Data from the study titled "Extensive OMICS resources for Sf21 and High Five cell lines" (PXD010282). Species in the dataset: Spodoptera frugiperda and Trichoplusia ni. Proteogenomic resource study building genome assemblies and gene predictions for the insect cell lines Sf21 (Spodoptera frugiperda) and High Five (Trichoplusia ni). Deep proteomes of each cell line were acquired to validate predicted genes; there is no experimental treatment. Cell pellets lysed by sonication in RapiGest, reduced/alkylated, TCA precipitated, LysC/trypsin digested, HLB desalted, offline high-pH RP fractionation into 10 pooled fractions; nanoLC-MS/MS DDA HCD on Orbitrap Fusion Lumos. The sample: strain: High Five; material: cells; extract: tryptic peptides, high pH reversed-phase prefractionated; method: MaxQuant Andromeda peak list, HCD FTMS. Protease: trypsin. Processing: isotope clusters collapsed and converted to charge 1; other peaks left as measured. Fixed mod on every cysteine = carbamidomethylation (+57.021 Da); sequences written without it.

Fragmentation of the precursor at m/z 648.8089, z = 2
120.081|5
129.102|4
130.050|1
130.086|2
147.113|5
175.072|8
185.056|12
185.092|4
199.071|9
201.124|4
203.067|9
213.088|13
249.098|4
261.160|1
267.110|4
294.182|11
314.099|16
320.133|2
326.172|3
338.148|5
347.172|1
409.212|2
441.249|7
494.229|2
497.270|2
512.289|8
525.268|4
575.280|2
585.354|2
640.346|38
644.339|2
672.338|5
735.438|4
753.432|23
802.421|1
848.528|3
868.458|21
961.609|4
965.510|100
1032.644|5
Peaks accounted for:
- 120.08: immonium F
- 129.10: y1-H2O
- 130.09: y1-NH3
- 147.11: y1
- 175.07: a2
- 185.06: b2-H2O
- 185.09: int. PD-CO
- 203.07: b2
- 213.09: int. PD
- 294.18: y2
- 314.10: b3-H2O
- 326.17: int. PDI
- 347.17: int. GAAF
- 441.25: y3
- 512.29: y4
- 525.27: int. PDIGAA
- 640.35: y6
- 753.43: y7
- 868.46: y8
- 965.51: y9
Best hit: DSEPDIGAAFFK
Probability: 0.99
Other candidates: -
Chemical formula: C59H85N13O20
Monoisotopic mass: 1295.6034 Da
Bond coverage: 9 of 11
Precursor neutral mass: 1295.603 Da
Order not shown by the fragments: D1-S2, G7-A8